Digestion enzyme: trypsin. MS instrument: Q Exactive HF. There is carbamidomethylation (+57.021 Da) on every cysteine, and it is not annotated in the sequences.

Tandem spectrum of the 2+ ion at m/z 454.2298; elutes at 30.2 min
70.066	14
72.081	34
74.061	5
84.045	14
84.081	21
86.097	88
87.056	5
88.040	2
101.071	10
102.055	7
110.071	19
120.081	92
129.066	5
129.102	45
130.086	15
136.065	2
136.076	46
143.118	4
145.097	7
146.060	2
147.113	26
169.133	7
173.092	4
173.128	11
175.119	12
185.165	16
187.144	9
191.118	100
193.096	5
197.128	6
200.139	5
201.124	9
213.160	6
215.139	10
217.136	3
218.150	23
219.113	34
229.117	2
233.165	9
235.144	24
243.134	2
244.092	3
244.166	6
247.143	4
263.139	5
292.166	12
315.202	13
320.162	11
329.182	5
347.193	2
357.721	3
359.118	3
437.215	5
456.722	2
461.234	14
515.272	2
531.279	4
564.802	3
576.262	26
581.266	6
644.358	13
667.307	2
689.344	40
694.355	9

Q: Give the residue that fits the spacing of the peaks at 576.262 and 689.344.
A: The observed gap, 113.082, agrees with the residue mass of leucine or isoleucine (L/I), 113.084.

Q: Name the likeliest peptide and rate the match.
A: AFLDNEAK (prob. 0.99)

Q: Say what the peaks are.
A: 191.118 = a2, 120.081 = imm. F, 86.097 = imm. L/I, 129.102 = y1-H2O, 689.344 = y6, 219.113 = b2, 576.262 = y5, 147.113 = y1, 218.150 = y2, 84.081 = imm. K-NH3, 130.086 = y1-NH3, 84.045 = imm. E-H2O, 461.234 = y4, 201.124 = y2-NH3, 102.055 = imm. E, 200.139 = y2-H2O, 329.182 = y3-H2O, 87.056 = imm. N, 244.092 = int. NE, 359.118 = int. DNE, 88.040 = imm. D, 347.193 = y3, 229.117 = int. LD